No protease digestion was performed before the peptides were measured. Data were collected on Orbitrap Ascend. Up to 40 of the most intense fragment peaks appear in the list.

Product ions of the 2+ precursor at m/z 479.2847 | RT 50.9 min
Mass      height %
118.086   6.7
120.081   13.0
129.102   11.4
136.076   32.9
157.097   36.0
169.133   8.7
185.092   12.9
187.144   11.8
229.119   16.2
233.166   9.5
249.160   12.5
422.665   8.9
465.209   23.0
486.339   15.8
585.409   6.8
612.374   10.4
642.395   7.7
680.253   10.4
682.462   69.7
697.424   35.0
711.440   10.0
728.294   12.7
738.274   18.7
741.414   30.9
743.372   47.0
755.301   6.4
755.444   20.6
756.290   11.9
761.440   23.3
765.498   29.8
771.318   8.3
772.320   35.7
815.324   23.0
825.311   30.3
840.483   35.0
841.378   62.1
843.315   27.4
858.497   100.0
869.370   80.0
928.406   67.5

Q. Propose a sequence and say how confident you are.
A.
* VPTKATLEV [99%]

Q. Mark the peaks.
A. y1 +V (118.086), y7 (761.440), y8 +P (858.497), b5^2+ (249.160), b7 +TL (711.440), b8 +E (840.483), y2-H2O (229.119), a2 (169.133), int. PTKATL (612.374)

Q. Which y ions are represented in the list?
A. y1, y7 and y8.